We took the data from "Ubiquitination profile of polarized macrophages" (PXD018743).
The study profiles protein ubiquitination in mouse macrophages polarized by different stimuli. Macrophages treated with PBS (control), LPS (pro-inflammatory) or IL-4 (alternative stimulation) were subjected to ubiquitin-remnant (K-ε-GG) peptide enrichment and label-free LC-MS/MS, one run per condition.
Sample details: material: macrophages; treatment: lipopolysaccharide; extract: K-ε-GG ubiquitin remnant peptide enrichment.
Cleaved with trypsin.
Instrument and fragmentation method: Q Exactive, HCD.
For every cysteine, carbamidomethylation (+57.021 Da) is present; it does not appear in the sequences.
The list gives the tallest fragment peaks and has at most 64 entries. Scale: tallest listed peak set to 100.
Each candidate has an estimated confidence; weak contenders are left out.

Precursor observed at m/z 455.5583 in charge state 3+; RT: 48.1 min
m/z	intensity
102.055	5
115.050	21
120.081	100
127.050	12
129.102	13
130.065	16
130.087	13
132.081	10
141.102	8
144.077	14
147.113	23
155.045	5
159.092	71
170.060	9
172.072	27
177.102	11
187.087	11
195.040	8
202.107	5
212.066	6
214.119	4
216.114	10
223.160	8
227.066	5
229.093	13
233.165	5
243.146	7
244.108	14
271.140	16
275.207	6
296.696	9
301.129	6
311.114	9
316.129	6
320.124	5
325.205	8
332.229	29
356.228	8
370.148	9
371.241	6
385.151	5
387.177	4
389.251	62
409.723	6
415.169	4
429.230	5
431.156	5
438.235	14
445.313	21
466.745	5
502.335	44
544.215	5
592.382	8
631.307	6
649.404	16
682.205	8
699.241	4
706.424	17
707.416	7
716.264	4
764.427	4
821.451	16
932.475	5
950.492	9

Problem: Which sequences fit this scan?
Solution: NGGWEDGFIK[+114.0429]K (0.99)

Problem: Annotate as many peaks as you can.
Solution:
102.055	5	imm E
115.050	21	internal-GG
120.081	100	imm F
127.050	12	n/a
129.102	13	y1-H2O
130.065	16	n/a
130.087	13	y1-NH3
132.081	10	n/a
141.102	8	n/a
144.077	14	a2
147.113	23	y1
155.045	5	b2-NH3
159.092	71	imm W
170.060	9	n/a
172.072	27	b2
177.102	11	n/a
187.087	11	n/a
195.040	8	n/a
202.107	5	n/a
212.066	6	b3-NH3
214.119	4	n/a
216.114	10	internal-GW-CO
223.160	8	n/a
227.066	5	n/a
229.093	13	b3
233.165	5	n/a
243.146	7	n/a
244.108	14	internal-GW
271.140	16	n/a
275.207	6	n/a
296.696	9	n/a
301.129	6	internal-GGW
311.114	9	n/a
316.129	6	internal-WE
320.124	5	internal-DGF
325.205	8	y4++
332.229	29	n/a
356.228	8	internal-IK[+114.0429]
370.148	9	n/a
371.241	6	y2-H2O
385.151	5	n/a
387.177	4	a4
389.251	62	y2
409.723	6	n/a
415.169	4	b4
429.230	5	n/a
431.156	5	internal-WED
438.235	14	n/a
445.313	21	n/a
466.745	5	y7-H2O++
502.335	44	y3
544.215	5	b5
592.382	8	n/a
631.307	6	n/a
649.404	16	y4
682.205	8	n/a
699.241	4	b7-NH3
706.424	17	y5
707.416	7	n/a
716.264	4	b7
764.427	4	n/a
821.451	16	y6
932.475	5	y7-H2O
950.492	9	y7

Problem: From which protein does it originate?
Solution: Bcl-2-related protein A1 (Bcl2a1, Q07440), residues 137 to 147; the same sequence is also encoded elsewhere (other genes: 3).

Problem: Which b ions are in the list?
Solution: b2, b3, b4, b5 and b7.

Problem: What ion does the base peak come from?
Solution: Assignment for m/z 120.081: imm F, i.e. the immonium ion of phenylalanine.

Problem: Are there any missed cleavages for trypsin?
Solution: It has none.